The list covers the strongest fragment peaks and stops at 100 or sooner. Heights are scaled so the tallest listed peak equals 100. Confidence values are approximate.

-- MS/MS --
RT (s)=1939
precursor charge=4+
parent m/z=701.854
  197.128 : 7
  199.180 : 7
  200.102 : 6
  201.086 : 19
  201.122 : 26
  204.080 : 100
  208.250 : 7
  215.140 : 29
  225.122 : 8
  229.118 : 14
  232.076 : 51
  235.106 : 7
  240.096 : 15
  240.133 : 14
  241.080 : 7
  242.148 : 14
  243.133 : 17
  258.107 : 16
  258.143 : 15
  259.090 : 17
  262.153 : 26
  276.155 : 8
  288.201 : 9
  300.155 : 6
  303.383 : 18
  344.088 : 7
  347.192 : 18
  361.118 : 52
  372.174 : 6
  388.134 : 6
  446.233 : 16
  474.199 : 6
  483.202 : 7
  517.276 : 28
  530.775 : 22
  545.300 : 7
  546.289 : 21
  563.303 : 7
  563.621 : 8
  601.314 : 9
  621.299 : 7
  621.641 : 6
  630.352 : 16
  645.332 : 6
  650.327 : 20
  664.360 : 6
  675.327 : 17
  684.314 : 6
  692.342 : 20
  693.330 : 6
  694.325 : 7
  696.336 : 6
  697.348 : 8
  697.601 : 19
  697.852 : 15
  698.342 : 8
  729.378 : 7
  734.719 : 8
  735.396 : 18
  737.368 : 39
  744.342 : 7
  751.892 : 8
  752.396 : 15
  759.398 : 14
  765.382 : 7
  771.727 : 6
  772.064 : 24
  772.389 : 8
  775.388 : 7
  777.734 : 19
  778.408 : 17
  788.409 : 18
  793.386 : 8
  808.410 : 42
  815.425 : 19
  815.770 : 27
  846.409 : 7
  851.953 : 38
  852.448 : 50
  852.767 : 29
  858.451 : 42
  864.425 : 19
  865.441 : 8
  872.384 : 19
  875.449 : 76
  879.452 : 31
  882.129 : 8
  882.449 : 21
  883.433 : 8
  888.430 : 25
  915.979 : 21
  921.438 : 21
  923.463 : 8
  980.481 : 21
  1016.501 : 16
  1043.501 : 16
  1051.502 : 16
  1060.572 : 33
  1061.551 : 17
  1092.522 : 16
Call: C[+57.0215]AELEEELKTVTNNLK[+57.0215]SLEAQAEK
Est. probability: 90%
Mods: carbamidomethylation on C1 and carbamidomethylation on K16; Chemical formula: C117H198N32O45S; Calculated mass: 2803.3910 Da; Bond coverage: 14 of 23; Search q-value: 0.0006; From protein: Tropomyosin alpha-1 chain (TPM1, P09493); Species: Homo sapiens; Neutral mass: 2803.387 Da
Fragment assignments: [(276.155, "y2 +EK"), (347.192, "y3 +A"), (546.289, "y5 +AQ"), (675.327, "y6 +E"), (788.409, "y7 +L"), (875.449, "y8 +S"), (1060.572, "y9 +K[+57.0215]"), (530.775, "y9++"), (751.892, "y13++"), (851.953, "y15++ +TV"), (734.719, "y19+++"), (777.734, "y20+++ +E"), (815.425, "y21+++ +L"), (858.451, "y22+++ +E"), (882.129, "y23+++ +A"), (232.076, "b2 +C[+57.0215]A"), (361.118, "b3 +E"), (474.199, "b4 +L"), (258.143, "y2-H2O"), (693.330, "b12-H2O++"), (864.425, "b15-NH3++"), (204.080, "a2"), (697.348, "p-H2O++++"), (697.601, "p-NH3++++"), (372.174, "internal ELE"), (388.134, "internal EEE"), (697.852, "p-NH3++++ M+1"), (752.396, "y13++ M+1"), (852.448, "y15++ M+1")]

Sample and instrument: Taxonomy: Homo sapiens. Experimental condition: material: cell-derived xenograft tumor; extract: HA-agarose immunoprecipitate, tryptic digest. The proteins had been digested by trypsin. Which instrument and fragmentation? Q Exactive HF and HCD.